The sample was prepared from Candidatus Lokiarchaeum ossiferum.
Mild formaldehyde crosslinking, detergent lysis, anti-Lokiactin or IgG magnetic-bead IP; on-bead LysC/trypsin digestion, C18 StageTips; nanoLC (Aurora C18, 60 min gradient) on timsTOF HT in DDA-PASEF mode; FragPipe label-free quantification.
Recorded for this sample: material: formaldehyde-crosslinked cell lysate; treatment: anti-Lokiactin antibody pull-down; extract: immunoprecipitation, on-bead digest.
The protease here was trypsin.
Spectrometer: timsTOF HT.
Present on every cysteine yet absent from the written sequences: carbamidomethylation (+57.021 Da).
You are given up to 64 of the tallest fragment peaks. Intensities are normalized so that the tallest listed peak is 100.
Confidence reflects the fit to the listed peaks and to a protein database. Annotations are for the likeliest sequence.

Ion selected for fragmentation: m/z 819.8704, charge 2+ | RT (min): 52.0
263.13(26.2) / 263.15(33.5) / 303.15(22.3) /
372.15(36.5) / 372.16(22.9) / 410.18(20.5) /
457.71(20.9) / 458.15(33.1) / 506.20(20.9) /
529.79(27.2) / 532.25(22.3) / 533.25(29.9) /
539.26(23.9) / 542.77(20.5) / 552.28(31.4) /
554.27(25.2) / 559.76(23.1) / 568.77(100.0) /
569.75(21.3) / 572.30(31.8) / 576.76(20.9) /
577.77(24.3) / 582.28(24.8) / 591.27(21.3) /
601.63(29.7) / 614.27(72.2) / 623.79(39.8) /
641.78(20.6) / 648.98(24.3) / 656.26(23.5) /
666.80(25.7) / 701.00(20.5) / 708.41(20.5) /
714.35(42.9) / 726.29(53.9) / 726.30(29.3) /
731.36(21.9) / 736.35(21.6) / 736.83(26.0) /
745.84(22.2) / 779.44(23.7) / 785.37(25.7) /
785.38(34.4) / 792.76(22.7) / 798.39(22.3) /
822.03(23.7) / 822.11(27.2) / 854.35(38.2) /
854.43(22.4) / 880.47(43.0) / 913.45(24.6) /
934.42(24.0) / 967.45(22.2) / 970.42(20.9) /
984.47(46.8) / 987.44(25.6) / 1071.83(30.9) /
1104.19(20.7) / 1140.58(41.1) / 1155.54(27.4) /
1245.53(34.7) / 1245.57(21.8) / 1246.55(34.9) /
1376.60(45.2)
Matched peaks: 984.47 b12; 1376.60 b15; 714.35 b8; 854.35 y8; 372.15 b5-H2O; 785.38 b9; 263.15 y2; 726.30 y6; 582.28 b7-H2O; 913.45 b11; 967.45 b12-NH3; 1245.57 b14
Candidates, best first:
#1 AGSSSPLNAGAATCMLM: 80%